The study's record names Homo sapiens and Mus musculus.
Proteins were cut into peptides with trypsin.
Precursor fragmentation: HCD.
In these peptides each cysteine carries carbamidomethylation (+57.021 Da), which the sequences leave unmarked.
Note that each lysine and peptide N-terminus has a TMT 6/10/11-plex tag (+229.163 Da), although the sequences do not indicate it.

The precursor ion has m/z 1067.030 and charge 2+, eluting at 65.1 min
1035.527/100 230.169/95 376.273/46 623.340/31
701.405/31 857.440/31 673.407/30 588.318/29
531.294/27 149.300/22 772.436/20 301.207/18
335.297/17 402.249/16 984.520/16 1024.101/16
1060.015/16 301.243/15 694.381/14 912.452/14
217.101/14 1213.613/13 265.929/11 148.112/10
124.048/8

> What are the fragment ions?
cleaved tag 230.169 | b_1 301.207 | y_1 376.273 | b_2 402.249 | b_3 531.294 | b_4 588.318 | y_3 623.340 | a_5 673.407 | y_4 694.381 | b_5 701.405 | b_6 772.436 | y_5 857.440 | b_8-CH4SO 984.520

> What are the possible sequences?
ATEGIAM(+15.99)EIDYASCK (prob. 99%)

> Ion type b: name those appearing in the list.
b1, b2, b3, b4, b5 and b6.

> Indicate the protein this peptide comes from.
Paired amphipathic helix protein Sin3a (SIN3A, Q96ST3, Homo sapiens), residues 538 to 552; number of other genes with the same peptide: 1.